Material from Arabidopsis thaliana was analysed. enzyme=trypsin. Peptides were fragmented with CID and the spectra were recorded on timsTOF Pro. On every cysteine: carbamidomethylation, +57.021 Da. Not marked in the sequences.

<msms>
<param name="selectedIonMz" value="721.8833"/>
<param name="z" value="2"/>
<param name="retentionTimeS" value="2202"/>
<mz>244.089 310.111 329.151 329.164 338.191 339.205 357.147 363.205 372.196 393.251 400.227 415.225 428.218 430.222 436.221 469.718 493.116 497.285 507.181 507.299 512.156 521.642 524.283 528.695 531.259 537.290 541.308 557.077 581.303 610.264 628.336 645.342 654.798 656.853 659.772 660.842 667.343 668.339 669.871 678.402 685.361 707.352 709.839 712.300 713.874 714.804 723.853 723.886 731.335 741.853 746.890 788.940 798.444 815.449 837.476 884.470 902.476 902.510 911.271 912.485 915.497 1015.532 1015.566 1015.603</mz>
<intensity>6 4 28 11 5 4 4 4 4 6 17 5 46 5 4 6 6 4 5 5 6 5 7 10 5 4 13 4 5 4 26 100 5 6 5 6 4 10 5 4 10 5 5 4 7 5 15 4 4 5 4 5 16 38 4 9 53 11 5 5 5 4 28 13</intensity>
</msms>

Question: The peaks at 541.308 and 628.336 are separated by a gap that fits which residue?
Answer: They sit 87.028 apart, and that matches serine (S) (residue mass 87.032).

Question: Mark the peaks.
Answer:
363.205	y3+
645.342	y6+
815.449	y8+
902.476	y9+
1015.566	y10+
329.151	b3+
428.218	b4+
541.308	b5+
628.336	b6+
685.361	b7+
798.444	b8+
531.259	y5-NH3+
884.470	y9-H2O+
524.283	b5-NH3+
667.343	b7-H2O+
668.339	b7-NH3+
400.227	a4+
339.205	int(GLPA)

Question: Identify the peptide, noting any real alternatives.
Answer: DVNVISGLPANTSR
Probability: 99%

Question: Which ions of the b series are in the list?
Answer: b3, b4, b5, b6, b7 and b8.

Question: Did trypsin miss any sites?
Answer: No site was missed.